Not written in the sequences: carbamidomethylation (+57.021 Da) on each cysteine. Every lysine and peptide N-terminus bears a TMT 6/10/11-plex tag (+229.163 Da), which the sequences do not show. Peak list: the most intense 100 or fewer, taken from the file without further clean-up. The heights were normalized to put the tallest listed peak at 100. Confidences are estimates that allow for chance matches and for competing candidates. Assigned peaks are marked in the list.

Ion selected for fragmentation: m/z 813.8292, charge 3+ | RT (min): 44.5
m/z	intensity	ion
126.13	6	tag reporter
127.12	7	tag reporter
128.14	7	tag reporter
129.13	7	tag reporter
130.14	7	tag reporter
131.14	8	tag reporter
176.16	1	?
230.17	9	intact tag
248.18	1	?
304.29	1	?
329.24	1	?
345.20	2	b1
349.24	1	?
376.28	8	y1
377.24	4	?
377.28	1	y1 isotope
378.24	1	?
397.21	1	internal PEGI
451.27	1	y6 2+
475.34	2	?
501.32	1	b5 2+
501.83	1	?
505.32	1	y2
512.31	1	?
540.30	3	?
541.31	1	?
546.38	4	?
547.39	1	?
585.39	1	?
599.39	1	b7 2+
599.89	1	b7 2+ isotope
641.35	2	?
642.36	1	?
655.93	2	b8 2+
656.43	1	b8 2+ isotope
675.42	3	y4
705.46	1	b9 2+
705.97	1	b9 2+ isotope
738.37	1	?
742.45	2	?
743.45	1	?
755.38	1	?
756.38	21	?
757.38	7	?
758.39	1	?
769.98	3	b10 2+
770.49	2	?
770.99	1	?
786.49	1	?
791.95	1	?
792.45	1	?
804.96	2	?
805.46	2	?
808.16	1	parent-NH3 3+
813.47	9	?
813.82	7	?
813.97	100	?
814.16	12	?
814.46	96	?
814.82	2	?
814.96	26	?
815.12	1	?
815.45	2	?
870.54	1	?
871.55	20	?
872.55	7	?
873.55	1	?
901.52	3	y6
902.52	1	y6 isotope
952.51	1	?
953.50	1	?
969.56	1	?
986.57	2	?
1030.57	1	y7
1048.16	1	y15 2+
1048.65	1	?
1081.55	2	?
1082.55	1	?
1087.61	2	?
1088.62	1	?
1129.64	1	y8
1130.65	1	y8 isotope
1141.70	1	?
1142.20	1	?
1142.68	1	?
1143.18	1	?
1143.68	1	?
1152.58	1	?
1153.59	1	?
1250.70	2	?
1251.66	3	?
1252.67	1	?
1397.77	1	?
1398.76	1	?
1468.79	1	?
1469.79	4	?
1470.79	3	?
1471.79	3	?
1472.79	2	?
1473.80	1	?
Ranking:
- DTVVKPVIVEPEGIEK, secure
PTMs: only the fixed ones
Chemical formula: C103[13C]12H194N21[15N]3O32
Calculated monoisotopic mass: 2438.4605 Da
Precursor mass error: +2.2 ppm
Matched intensity: 18%
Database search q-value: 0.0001
Observed mass: 2438.466 Da
Further peaks fit a co-eluting peptide: FYTDPVEAVK (2+, m/z 813.96): y2 475.34, b2 540.30, y3 546.38, b3 641.35, b4 756.38, y6 871.55, b6 952.51, y7 986.57, b7 1081.55, b8 1152.58, b9 1251.66

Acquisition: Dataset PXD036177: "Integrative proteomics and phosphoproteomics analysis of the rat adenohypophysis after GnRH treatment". The analysed material came from Rattus norvegicus. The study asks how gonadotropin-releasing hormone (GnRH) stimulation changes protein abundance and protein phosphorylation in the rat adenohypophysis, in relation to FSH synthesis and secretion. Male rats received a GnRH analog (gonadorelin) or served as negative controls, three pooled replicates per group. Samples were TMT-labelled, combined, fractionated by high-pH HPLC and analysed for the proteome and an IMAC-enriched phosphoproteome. Sample details: material: adenohypophysis; multiplexed conditions: negative control and GnRH (gonadorelin) treated. Enzyme used for proteolysis: trypsin. Recorded with HCD fragmentation (instrument: Q Exactive HF).